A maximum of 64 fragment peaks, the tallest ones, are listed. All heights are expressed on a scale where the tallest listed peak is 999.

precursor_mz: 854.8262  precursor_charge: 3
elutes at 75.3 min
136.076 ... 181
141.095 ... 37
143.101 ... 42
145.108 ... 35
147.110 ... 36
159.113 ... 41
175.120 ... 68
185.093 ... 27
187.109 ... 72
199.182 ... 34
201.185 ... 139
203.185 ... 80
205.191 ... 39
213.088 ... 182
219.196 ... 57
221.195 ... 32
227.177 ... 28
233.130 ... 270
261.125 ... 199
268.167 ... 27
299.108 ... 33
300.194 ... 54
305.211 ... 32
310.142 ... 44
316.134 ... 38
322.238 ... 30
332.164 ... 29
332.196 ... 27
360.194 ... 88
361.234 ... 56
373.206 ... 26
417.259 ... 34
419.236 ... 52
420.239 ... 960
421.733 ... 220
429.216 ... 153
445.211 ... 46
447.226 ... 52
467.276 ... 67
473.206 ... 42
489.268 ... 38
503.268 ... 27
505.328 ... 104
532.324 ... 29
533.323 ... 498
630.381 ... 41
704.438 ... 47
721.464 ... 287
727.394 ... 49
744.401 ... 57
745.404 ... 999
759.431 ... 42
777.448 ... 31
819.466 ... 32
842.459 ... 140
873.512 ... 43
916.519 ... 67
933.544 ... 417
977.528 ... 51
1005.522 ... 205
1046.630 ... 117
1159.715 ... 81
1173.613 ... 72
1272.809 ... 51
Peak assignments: {"136.076": "imm(Y)", "159.113": "int(VS-CO)", "175.120": "y1", "185.093": "int(PD-CO)", "187.109": "int(VS)", "199.182": "int(LL-CO)", "213.088": "int(PD)", "227.177": "int(LL)", "233.130": "int(PY-CO)", "261.125": "int(PY)", "300.194": "int(SVL)", "305.211": "cleaved tag", "310.142": "int(PDP)", "360.194": "int(PYV)", "361.234": "y3^2+", "420.239": "b1", "447.226": "int(PYVS)", "467.276": "y5^2+", "473.206": "int(PDPY)", "505.328": "a2", "533.323": "b2", "630.381": "b3", "704.438": "y3-NH3", "721.464": "y3", "727.394": "b4-H2O", "745.404": "b4", "759.431": "int(PDK(itraq8)N)", "819.466": "y4-NH3", "842.459": "b5", "916.519": "y5-NH3", "933.544": "y5", "977.528": "a6", "1005.522": "b6", "1046.630": "y6", "1159.715": "y7", "1173.613": "b8-H2O", "1272.809": "y8"}
Proposed peptides:
* (itraq8)-DLPDPYVSVLLLPDK(itraq8)NR (confidence 0.99)
Modified residues: an iTRAQ 8-plex tag on the N-terminus and an iTRAQ 8-plex tag on K15
Molecular formula: C103[13C]14H192N28[15N]2O33
Calculated mass: 2561.4678 Da
Precursor mass error: -4.3 ppm
Share of listed intensity explained: 80%
Bond coverage: 12 of 16
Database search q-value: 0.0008
Protein match: Extended synaptotagmin-1 (Esyt1, Q9Z1X1)
Location: 988-1004
Measured neutral mass: 2561.457 Da
Order taken from the database: V7-V9, P13-D14, K15-N16

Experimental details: This sample is of Rattus rattus origin. Sample conditions: material: INS-1E insulinoma cells; strain: INS-1E. enzyme=trypsin. Measured on LTQ Orbitrap Velos (HCD).